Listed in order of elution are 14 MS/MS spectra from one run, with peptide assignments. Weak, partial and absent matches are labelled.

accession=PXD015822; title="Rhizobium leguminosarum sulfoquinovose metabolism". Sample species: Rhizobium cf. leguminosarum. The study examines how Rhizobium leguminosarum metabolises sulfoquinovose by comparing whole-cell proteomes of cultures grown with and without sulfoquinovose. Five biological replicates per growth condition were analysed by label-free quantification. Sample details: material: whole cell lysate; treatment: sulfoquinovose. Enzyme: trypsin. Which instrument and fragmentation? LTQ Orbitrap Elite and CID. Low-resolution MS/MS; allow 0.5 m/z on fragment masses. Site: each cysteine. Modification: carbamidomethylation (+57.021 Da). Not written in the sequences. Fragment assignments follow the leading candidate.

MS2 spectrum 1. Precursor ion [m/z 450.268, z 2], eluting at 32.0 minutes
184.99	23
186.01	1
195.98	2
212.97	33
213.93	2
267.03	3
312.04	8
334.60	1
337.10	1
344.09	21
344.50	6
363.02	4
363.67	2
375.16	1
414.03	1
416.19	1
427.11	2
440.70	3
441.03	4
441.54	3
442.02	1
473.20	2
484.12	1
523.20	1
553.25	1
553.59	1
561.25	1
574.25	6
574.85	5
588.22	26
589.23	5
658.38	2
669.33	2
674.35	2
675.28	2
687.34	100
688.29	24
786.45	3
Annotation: 473.20 y4; 588.22 y5; 687.34 y6; 344.09 y6 2+; 786.45 y7; 212.97 b2; 312.04 b3; 427.11 b4; 184.99 a2; 589.23 y5 iso1; 688.29 y6 iso1
Interpretation: IVVN(+0.98)GLQR
Certainty: strong
Other candidates: LVVLQDGR - very weak

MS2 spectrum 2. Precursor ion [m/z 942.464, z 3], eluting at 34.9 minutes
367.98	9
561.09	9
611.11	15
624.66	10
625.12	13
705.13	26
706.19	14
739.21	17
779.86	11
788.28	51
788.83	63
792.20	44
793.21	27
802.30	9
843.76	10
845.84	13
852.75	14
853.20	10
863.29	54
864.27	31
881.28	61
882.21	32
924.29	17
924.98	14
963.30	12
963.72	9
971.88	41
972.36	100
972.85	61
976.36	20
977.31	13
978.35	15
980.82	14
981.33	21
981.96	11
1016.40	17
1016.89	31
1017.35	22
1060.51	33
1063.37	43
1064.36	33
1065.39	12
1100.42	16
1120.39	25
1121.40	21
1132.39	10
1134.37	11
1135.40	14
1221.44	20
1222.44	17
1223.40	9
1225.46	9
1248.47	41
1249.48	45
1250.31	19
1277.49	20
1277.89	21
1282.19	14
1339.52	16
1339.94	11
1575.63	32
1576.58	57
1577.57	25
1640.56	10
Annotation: 561.09 y5; 705.13 y7; 792.20 y8; 863.29 y9; 976.36 y10; 1063.37 y11; 1134.37 y12; 1221.44 y13; 1576.58 y16; 788.83 y16 2+; 852.75 y17 2+; 924.29 y19 2+; 972.36 y20 2+; 1100.42 y23 2+; 1277.89 y27 2+; 625.12 b7; 978.35 b11; 1120.39 b13; 1248.47 b14; 624.66 b14 2+; 802.30 b17 2+; 845.84 b18 2+; 924.98 b20 2+; 981.33 b21 2+; 1016.89 b22 2+; 1060.51 b23 2+; 1132.39 b25 2+; 1225.46 b27 2+; 1282.19 b28 2+; 1339.52 b29 2+; 779.86 y16-H2O 2+; 843.76 y17-H2O 2+; 963.30 y20-H2O 2+; 881.28 b10 or b19 2+; 706.19 y7 iso1; 793.21 y8 iso1; 864.27 y9 iso1; 977.31 y10 iso1; 1064.36 y11 iso1; 1121.40 b13 iso1; 1222.44 y13 iso1; 1577.57 y16 iso1
Interpretation: AAKPAADGAQPAAQPEQ(+0.98)SASLASGSADIDK via the M+1 peak
Certainty: weak
Other candidates: AAKPAADGAQ(+0.98)PAAQPEQSASLASGSADIDK via the M+1 peak - very weak; AAKPAADGAQPAAQ(+0.98)PEQSASLASGSADIDK via the M+1 peak - very weak

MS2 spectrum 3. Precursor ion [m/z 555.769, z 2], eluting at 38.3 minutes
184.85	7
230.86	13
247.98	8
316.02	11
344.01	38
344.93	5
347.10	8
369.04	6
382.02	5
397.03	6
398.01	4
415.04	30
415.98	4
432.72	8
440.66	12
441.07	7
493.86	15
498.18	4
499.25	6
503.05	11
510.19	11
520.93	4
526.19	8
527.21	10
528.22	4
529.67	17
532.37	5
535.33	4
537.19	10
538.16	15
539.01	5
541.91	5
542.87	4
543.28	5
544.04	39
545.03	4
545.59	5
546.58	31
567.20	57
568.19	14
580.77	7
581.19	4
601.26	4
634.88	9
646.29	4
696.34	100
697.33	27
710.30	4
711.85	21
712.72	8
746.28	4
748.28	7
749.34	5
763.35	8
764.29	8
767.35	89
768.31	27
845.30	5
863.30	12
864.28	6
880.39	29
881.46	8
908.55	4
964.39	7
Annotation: 247.98 y2; 347.10 y3; 510.19 y4; 567.20 y5; 696.34 y6; 767.35 y7; 880.39 y8; 440.66 y8 2+; 498.18 y9 2+; 230.86 b2; 344.01 b3; 415.04 b4; 544.04 b5; 601.26 b6; 764.29 b7; 863.30 b8; 964.39 b9; 397.03 b4-H2O; 526.19 b5-H2O; 746.28 b7-H2O; 845.30 b8-H2O; 316.02 a3; 546.58 p-H2O 2+; 415.98 b4 iso1; 545.03 b5 iso1; 568.19 y5 iso1; 697.33 y6 iso1; 768.31 y7 iso1; 864.28 b8 iso1; 881.46 y8 iso1
Interpretation: N(+0.98)DLAEGYVTK
Certainty: very strong
Other candidates: none

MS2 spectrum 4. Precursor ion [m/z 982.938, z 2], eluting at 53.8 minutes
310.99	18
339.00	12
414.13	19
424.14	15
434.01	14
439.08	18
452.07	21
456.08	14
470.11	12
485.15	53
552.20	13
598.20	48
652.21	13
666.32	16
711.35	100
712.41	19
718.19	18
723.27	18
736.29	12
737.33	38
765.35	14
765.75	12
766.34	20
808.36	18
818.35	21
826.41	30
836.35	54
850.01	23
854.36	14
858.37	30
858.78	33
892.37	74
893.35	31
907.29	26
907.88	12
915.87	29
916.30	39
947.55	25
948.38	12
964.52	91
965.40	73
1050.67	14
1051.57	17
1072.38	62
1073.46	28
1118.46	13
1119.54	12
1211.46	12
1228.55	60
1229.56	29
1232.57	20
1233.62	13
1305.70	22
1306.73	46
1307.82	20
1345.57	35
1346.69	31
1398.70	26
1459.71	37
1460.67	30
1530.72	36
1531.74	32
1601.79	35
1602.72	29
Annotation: 434.01 y4; 1072.38 y10; 1228.55 y11; 1398.70 y13; 736.29 b7; 892.37 b8; 1118.46 b10; 1232.57 b11; 1345.57 b12; 1459.71 b13; 1530.72 b14; 1601.79 b15; 915.87 b17 2+; 858.37 y16 2+ or b16 2+; 893.35 b8 iso1; 1073.46 y10 iso1; 1229.56 y11 iso1; 1233.62 b11 iso1; 1346.69 b12 iso1; 1460.67 b13 iso1; 1531.74 b14 iso1; 1602.72 b15 iso1
Interpretation: TFSDDGIRPENLNAANDD via the M+1 peak
Certainty: very strong
Other candidates: none

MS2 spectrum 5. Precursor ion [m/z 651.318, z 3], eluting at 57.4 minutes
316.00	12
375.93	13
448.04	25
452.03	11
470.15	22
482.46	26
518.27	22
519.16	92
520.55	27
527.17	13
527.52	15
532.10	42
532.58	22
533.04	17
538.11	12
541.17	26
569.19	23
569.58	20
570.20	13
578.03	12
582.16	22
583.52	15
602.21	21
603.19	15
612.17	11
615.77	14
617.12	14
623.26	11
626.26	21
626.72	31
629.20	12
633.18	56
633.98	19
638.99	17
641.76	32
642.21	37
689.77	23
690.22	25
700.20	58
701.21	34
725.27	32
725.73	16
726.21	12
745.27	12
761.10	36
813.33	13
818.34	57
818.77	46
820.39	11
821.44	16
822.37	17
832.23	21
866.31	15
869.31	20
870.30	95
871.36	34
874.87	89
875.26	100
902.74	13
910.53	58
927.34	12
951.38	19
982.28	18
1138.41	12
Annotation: 569.19 y5; 700.20 y6; 813.33 y7; 870.30 y8; 690.22 y13 2+; 725.27 y14 2+; 761.10 y15 2+; 818.34 y16 2+; 875.26 y17 2+; 910.53 y18 2+; 316.00 b3; 448.04 b9 2+; 982.28 b10; 541.17 b11 2+; 1138.41 b12; 626.72 b13 2+; 902.74 b18 2+; 612.17 b7-H2O; 701.21 y6 iso1; 871.36 y8 iso1
Interpretation: MALDAAGHQSVGIMSYATK via the M+1 peak
Certainty: very strong
Other candidates: none

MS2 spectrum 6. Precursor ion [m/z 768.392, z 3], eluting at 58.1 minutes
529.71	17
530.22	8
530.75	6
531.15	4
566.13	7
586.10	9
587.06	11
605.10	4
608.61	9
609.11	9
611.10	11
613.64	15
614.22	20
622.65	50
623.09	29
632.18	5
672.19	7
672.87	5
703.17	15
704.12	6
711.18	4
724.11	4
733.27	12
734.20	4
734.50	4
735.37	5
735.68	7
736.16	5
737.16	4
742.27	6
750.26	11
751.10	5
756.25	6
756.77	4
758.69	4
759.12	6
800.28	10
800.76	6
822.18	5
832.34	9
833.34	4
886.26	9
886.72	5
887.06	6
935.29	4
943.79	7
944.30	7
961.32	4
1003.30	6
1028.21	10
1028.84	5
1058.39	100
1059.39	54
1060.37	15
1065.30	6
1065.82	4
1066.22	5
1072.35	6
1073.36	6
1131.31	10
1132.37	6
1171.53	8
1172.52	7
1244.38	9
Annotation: 632.18 y6; 733.27 y7; 832.34 y8; 961.32 y9; 1058.39 y10; 529.71 y10 2+; 1171.53 y11; 586.10 y11 2+; 800.28 y14 2+; 886.26 y16 2+; 703.17 b7; 1003.30 b9; 1131.31 b10; 1244.38 b11; 622.65 b11 2+; 735.68 b13 2+; 1028.21 b19 2+; 613.64 b11-H2O 2+; 704.12 b7 iso1; 734.20 y7 iso1; 833.34 y8 iso1; 1059.39 y10 iso1; 1132.37 b10 iso1; 1172.52 y11 iso1
Interpretation: TADKDGDWNKLPEVTLAAETK via the M+1 peak
Certainty: very strong
Other candidates: none

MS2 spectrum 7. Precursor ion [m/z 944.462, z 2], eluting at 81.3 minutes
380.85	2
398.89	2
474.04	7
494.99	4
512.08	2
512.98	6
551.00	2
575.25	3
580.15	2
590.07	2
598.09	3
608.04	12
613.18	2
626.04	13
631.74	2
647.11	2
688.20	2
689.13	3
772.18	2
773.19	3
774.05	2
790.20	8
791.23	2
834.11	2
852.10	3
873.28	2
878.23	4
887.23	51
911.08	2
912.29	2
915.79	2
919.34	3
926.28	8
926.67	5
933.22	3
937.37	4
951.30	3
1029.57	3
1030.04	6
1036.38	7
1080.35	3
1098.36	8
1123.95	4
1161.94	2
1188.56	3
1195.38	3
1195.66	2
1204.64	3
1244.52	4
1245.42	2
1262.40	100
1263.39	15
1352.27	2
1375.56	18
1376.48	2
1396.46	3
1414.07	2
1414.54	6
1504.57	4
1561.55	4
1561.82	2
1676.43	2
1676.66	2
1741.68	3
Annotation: 474.04 y4; 575.25 y5; 689.13 y6; 790.20 y7; 937.37 y8; 1036.38 y9; 1262.40 y11; 631.74 y11 2+; 1375.56 y12; 688.20 y12 2+; 1504.57 y13; 1561.55 y14; 1676.66 y15; 887.23 y16 2+; 915.79 y17 2+; 512.98 b6; 626.04 b7; 852.10 b9; 951.30 b10; 1098.36 b11; 1414.54 b14; 1741.68 b17; 772.18 y7-H2O; 773.19 y7-NH3; 919.34 y8-H2O; 1244.52 y11-H2O; 494.99 b6-H2O; 608.04 b7-H2O; 834.11 b9-H2O; 933.22 b10-H2O; 1080.35 b11-H2O; 1396.46 b14-H2O; 598.09 a7; 774.05 y7-NH3 iso1; 791.23 y7 iso1; 1263.39 y11 iso1; 1376.48 y12 iso1
Interpretation: GGPN(+0.98)GELPEVFTNTPMVK
Certainty: strong
Other candidates: none

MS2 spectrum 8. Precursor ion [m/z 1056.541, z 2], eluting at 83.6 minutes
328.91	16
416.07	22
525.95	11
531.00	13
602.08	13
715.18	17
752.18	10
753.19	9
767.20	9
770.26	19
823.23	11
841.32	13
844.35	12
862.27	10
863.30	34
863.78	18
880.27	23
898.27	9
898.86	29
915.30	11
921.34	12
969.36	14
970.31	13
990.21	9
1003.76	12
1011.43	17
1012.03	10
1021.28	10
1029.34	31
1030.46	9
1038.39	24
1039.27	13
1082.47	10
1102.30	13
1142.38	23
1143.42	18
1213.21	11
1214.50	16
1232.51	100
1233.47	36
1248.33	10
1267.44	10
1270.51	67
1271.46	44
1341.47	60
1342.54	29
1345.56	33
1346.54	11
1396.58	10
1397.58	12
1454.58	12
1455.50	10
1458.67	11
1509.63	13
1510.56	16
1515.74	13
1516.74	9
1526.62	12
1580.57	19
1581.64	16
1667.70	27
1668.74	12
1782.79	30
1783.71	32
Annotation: 328.91 y3; 531.00 y5; 602.08 y6; 715.18 y7; 844.35 y8; 915.30 y9; 1029.34 y10; 1142.38 y11; 1270.51 y13; 1341.47 y14; 1454.58 y15; 863.30 y18 2+; 770.26 b8; 841.32 b9; 898.27 b10; 969.36 b11; 1082.47 b12; 1267.44 b14; 1396.58 b15; 1509.63 b16; 1580.57 b17; 1667.70 b18; 1782.79 b19; 1011.43 y10-H2O; 752.18 b8-H2O; 823.23 b9-H2O; 880.27 b10-H2O; 1030.46 y10 iso1; 1143.42 y11 iso1; 1271.46 y13 iso1; 1342.54 y14 iso1; 1455.50 y15 iso1; 1581.64 b17 iso1; 1668.74 b18 iso1; 1783.71 b19 iso1
Interpretation: SAVEQAAIAGALNAELASDPGR via the M+1 peak
Certainty: very strong
Other candidates: none

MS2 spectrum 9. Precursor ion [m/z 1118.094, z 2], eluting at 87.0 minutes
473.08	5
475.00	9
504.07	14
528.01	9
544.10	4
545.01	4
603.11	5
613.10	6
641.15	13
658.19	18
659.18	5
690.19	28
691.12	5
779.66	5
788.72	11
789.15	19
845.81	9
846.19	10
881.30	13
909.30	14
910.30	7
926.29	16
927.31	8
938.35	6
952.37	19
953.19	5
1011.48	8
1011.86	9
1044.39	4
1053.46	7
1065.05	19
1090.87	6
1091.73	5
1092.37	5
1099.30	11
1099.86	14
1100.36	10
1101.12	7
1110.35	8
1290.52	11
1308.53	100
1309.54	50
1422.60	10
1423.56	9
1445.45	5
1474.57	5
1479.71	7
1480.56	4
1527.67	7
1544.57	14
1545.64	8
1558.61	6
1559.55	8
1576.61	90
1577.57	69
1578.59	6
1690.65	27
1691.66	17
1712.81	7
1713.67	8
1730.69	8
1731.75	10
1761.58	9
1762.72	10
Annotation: 504.07 y4; 603.11 y5; 690.19 y6; 952.37 y8; 1053.46 y9; 1110.35 y10; 1308.53 y12; 1422.60 y13; 1479.71 y14; 1576.61 y15; 788.72 y15 2+; 1690.65 y16; 845.81 y16 2+; 1761.58 y17; 881.30 y17 2+; 938.35 y18 2+; 1011.86 y19 2+; 473.08 b4; 544.10 b5; 658.19 b6; 926.29 b9; 1445.45 b14; 1544.57 b15; 1730.69 b17; 1092.37 y10-H2O; 1290.52 y12-H2O; 1558.61 y15-H2O; 1559.55 y15-NH3; 641.15 b6-NH3; 909.30 b9-NH3; 1527.67 b15-NH3; 1712.81 b17-H2O; 1713.67 b17-NH3; 659.18 b6 iso1; 691.12 y6 iso1; 910.30 b9-NH3 iso1; 927.31 b9 iso1; 953.19 y8 iso1; 1309.54 y12 iso1; 1423.56 y13 iso1; 1480.56 y14 iso1; 1545.64 b15 iso1; 1577.57 y15 iso1; 1691.66 y16 iso1; 1731.75 b17 iso1; 1762.72 y17 iso1
Interpretation: IVFIANPGNPTGTYVSVSEIR via the M+1 peak
Certainty: very strong
Other candidates: none

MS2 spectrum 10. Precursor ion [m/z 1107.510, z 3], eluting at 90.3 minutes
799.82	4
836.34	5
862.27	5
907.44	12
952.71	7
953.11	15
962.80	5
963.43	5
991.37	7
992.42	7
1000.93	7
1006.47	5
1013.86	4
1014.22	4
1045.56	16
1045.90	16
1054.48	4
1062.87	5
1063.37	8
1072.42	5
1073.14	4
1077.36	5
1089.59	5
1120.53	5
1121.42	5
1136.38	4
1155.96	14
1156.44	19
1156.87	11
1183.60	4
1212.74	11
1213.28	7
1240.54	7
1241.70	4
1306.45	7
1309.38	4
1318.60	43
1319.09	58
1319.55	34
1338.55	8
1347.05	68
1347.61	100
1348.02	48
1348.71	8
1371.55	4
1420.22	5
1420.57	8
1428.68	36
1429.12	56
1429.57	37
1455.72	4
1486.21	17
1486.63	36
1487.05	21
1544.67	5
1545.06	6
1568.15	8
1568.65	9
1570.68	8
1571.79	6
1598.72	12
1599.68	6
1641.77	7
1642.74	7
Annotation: 836.34 y7; 1183.60 y10; 1120.53 y20 2+; 1156.44 y21 2+; 1212.74 y22 2+; 1319.09 y24 2+; 1347.61 y25 2+; 1429.12 y26 2+; 953.11 y26 3+; 1486.63 y27 2+; 1045.56 y28 3+; 1487.05 b27 2+
Interpretation: NAYDYGPDLADVTAEYVAAHSPYKPYTDGR via the M+1 peak
Certainty: very strong
Other candidates: none

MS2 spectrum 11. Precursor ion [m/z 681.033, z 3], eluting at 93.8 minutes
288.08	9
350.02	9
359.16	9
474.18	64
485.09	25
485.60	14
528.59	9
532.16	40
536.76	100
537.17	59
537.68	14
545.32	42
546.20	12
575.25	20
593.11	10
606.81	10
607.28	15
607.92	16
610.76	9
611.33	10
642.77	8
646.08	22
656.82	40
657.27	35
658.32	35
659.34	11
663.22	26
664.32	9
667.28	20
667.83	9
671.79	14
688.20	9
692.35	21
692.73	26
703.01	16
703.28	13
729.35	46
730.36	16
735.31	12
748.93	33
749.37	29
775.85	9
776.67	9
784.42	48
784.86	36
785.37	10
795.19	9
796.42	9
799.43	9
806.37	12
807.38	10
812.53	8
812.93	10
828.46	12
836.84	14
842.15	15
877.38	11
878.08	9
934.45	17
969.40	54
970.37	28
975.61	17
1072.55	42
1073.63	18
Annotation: 288.08 y2; 359.16 y3; 474.18 y4; 545.32 y5; 658.32 y6; 729.35 y7; 828.46 y8; 975.61 y9; 1072.55 y10; 536.76 y10 2+; 735.31 b7; 806.37 b8; 969.40 b9; 485.09 b9 2+; 607.28 b11 2+; 656.82 b12 2+; 692.35 b13 2+; 748.93 b14 2+; 784.42 b15 2+; 842.15 b16 2+; 877.38 b17 2+; 934.45 b18 2+; 546.20 y5 iso1; 659.34 y6 iso1; 730.36 y7 iso1; 970.37 b9 iso1; 1073.63 y10 iso1
Interpretation: VAHLAQDAYPFVAIADALR
Certainty: strong
Other candidates: none

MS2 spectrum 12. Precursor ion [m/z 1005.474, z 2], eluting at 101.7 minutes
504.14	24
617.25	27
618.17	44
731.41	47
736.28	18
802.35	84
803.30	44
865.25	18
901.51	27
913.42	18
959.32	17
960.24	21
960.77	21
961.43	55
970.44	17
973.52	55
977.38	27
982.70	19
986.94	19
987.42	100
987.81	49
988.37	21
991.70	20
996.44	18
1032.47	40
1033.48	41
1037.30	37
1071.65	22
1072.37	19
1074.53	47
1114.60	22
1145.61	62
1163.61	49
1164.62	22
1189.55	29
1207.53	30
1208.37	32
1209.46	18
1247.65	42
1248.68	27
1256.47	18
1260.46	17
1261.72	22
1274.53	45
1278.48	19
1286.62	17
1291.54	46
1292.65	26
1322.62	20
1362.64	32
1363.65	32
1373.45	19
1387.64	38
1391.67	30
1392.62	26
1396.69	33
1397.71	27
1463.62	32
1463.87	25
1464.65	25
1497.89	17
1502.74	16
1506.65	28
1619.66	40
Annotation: 618.17 y6; 731.41 y7; 802.35 y8; 901.51 y9; 1032.47 y10; 1163.61 y11; 1291.54 y12; 1362.64 y13; 1463.62 y14; 977.38 b9; 1207.53 b11; 1278.48 b12; 1391.67 b13; 959.32 b9-H2O; 960.24 b9-NH3; 1260.46 b12-H2O; 803.30 y8 iso1; 1164.62 y11 iso1; 1292.65 y12 iso1; 1392.62 b13 iso1
Interpretation: EIN(+0.98)GMTAQMMVALGEDGIK via the M+1 peak
Certainty: strong
Other candidates: none

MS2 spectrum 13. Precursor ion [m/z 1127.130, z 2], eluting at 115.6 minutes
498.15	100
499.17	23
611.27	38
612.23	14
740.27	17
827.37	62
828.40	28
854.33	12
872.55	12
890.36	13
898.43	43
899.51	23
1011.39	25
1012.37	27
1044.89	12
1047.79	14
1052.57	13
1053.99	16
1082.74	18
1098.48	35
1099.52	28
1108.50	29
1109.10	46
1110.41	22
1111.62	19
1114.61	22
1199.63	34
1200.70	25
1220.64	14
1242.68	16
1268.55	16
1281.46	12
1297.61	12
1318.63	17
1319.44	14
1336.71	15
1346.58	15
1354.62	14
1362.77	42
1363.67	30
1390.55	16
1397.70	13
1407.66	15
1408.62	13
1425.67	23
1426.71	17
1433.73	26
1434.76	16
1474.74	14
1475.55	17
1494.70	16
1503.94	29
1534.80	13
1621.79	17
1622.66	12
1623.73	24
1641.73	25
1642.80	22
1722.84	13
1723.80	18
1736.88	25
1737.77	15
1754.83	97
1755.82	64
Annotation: 498.15 y4; 611.27 y5; 740.27 y6; 827.37 y7; 898.43 y8; 1098.48 y10; 1199.63 y11; 1362.77 y12; 1433.73 y13; 1534.80 y14; 1621.79 y15; 1722.84 y16; 890.36 b9; 1354.62 b13; 1425.67 b14; 1641.73 b16; 1754.83 b17; 1336.71 b13-H2O; 1407.66 b14-H2O; 1494.70 b15-H2O; 1623.73 b16-H2O; 1736.88 b17-H2O; 1397.70 a14; 499.17 y4 iso1; 612.23 y5 iso1; 828.40 y7 iso1; 899.51 y8 iso1; 1099.52 y10 iso1; 1200.70 y11 iso1; 1363.67 y12 iso1; 1408.62 b14-H2O iso1; 1426.71 b14 iso1; 1434.76 y13 iso1; 1622.66 y15 iso1; 1642.80 b16 iso1; 1737.77 b17-H2O iso1; 1755.82 b17 iso1
Interpretation: IVGLFTSTAYTSLASEIPLLR via the M+1 peak
Certainty: very strong
Other candidates: none

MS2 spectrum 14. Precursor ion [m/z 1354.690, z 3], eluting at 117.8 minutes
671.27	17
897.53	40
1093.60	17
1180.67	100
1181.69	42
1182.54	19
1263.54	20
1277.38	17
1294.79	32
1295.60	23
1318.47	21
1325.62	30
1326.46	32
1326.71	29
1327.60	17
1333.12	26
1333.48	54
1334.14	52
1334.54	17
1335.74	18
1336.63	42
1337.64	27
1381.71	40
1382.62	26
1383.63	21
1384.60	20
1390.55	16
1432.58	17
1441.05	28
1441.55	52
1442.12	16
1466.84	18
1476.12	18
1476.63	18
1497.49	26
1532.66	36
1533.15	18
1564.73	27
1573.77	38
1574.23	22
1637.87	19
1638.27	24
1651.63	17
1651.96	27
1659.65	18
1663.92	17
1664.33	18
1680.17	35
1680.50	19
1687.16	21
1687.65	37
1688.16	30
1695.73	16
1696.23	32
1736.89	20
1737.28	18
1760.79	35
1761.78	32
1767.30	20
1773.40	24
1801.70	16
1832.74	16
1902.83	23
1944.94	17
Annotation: 671.27 y7; 897.53 y9; 1180.67 y12; 1294.79 y13; 1381.71 y14; 1476.12 y30 2+; 1532.66 y31 2+; 1664.33 y33 2+; 1760.79 b17; 1902.83 b19; 1441.55 b28 2+; 1696.23 b33 2+; 1767.30 b35 2+; 1944.94 b39 2+; 1093.60 b22-H2O 2+; 1432.58 b28-H2O 2+; 1574.23 b31-H2O 2+; 1181.69 y12 iso1; 1295.60 y13 iso1; 1382.62 y14 iso1; 1761.78 b17 iso1
Interpretation: YAVEGTDFDLGHGDVAIAAITSCTN(+0.98)TSNPSVLIAAGLLAR
Certainty: weak
Other candidates: YAVEGTDFDLGHGDVAIAAITSCTNTSNPSVLIAAGLLAR via the M+1 peak - very weak